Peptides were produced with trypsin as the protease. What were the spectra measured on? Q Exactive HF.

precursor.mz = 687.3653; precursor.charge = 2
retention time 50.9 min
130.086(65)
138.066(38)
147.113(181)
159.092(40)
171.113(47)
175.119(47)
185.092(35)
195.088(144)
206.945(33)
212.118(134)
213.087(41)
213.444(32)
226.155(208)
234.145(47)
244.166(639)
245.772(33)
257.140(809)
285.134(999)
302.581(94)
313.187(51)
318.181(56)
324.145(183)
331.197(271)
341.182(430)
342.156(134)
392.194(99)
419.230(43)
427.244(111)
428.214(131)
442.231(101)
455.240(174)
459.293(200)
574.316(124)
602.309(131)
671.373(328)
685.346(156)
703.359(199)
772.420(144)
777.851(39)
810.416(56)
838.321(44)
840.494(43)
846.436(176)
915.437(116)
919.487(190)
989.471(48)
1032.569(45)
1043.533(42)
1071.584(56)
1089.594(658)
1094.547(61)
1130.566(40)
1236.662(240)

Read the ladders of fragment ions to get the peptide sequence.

A precursor at m/z 687.3653 with charge 2+ means a neutral mass of 1372.716 Da.

y series, C-terminal residue first, counted from water plus a proton (19.018):
y1 147.113: +128.095 = K
y2 244.166: +97.053 = P
y3 331.197: +87.031 = S
y4 459.293: +128.096 = K
y5 574.316: +115.023 = D
y6 671.373: +97.057 = P
y7 772.420: +101.047 = T
y8 919.487: +147.067 = F
y9 1032.569: +113.082 = L/I
y10 1089.594: +57.025 = G
y11 1236.662: +147.068 = F
Intact peptide (MH+) less the final y ion: 137.06 = H

We read the b series from the N-terminus, starting from a proton (1.007):
b2 285.134: +284.127 = possibly F + H
b3 342.156: +57.022 = G
b4 455.240: +113.084 = L/I
b5 602.309: +147.069 = F
b6 703.359: +101.050 = T
b8 915.437: +212.078 = possibly D + P
b9 1043.533: +128.096 = K
b10 1130.566: +87.033 = S
MH+ - H2O - last b ion: 225.15 = possibly K + P

Peptide matched to the spectrum: HFGLFTPDKSPK, computed mass 1372.714 Da. Note that the steps do not separate L from I.

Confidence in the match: high, 99%
Identified fragments: 285.134 [b2], 257.140 [a2], 1089.594 [y10], 244.166 [y2], 341.182 [int(PDK)], 671.373 [y6], 331.197 [y3], 1236.662 [y11], 226.155 [y2-H2O], 459.293 [y4], 703.359 [b6], 919.487 [y8], 324.145 [b3-H2O], 147.113 [y1], 455.240 [b4], 685.346 [b6-H2O], 772.420 [y7], 342.156 [b3], 602.309 [b5], 428.214 [int(PDKS)], 574.316 [y5], 915.437 [b8], 427.244 [a4], 442.231 [int(TPDK)], 130.086 [y1-NH3], 1071.584 [y10-H2O], 318.181 [int(FGL)], 313.187 [y3-H2O], 171.113 [int(GL)], 1032.569 [y9], 419.230 [int(GLFT)], 1043.533 [b9], 213.087 [int(PD)], 1130.566 [b10], 185.092 [int(SP)]